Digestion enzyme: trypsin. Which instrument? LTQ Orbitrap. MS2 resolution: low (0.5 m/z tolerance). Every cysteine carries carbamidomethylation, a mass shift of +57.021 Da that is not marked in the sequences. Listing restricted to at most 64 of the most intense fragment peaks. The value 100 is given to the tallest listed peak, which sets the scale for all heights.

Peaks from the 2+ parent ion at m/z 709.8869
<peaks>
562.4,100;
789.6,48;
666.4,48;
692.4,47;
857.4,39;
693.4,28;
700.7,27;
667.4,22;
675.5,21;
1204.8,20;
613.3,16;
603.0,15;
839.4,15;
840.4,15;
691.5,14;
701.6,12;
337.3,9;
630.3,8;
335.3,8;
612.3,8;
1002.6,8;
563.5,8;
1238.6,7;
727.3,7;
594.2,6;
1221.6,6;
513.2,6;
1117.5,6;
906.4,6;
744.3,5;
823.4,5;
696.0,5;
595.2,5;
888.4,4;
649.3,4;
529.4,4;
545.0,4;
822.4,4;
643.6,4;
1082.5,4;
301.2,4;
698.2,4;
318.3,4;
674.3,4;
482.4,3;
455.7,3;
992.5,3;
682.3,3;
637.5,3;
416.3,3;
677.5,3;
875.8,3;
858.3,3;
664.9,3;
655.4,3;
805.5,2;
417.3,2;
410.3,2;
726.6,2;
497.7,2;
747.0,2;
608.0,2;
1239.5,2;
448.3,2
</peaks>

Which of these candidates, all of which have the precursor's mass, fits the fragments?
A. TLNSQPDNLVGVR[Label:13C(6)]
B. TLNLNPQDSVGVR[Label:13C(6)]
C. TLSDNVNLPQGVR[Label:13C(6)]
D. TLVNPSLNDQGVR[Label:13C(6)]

Answer: C (TLSDNVNLPQGVR[Label:13C(6)]).

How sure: confident, 99%
Assigned peaks: y3 = 337.3 | y4-NH3 = 448.3 | b5-H2O = 513.2 | y5 = 562.4 | y5 13C = 563.5 | y11 2+ = 603.0 | b6-H2O = 612.3 | b6-NH3 = 613.3 | b6 = 630.3 | y6 = 675.5 | p-H2O 2+ = 700.7 | b7-NH3 = 727.3 | b7 = 744.3 | y7 = 789.6 | b8-H2O = 839.4 | b8-NH3 = 840.4 | b8 = 857.4 | b8 13C = 858.3 | y9 = 1002.6 | b10 = 1082.5 | y11 = 1204.8 | b12-NH3 = 1221.6 | b12 = 1238.6 | b12 13C = 1239.5